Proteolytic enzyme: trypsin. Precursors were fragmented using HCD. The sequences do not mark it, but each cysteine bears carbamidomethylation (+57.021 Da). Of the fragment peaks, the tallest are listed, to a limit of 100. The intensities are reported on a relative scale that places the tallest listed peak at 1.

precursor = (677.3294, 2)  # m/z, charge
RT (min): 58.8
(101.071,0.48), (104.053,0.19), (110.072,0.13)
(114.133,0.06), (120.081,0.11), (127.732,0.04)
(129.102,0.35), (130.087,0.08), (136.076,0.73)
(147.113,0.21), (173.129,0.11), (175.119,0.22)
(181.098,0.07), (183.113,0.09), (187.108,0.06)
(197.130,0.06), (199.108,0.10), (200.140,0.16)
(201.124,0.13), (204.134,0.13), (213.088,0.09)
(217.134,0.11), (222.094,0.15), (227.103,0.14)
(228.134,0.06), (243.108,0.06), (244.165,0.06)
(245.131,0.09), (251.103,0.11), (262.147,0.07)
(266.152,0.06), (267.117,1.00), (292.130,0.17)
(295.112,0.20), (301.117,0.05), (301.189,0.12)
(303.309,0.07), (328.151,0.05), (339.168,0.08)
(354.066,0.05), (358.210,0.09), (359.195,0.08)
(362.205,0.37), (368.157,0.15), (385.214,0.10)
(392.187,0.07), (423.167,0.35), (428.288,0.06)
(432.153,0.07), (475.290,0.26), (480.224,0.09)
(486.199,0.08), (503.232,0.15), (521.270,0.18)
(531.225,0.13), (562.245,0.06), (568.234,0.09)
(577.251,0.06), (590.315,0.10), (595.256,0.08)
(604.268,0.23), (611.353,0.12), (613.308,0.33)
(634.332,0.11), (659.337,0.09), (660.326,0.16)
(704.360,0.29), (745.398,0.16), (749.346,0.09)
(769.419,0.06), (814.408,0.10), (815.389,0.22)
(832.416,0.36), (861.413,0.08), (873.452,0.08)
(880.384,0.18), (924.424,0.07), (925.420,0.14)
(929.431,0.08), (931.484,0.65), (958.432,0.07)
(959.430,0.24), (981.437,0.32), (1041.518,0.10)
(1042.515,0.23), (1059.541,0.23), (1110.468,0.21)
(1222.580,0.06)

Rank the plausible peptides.
MYQVQNDIGTGK, high, 99%

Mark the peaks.
y1 147.113
y2 204.134
y4 362.205
y5 475.290
y6 590.315
y7 704.360
y8 832.416
y9 931.484
y10 1059.541
b2 295.112
b3 423.167
y1-H2O 129.102
y1-NH3 130.087
y2-NH3 187.108
y8-H2O 814.408
y8-NH3 815.389
y10-NH3 1042.515
y10-H2O^2 521.270
a2 267.117
internal QV-CO 200.140
internal QV 228.134
internal QN 243.108
internal YQ 292.130
immonium Q 101.071
immonium M 104.053
immonium Y 136.076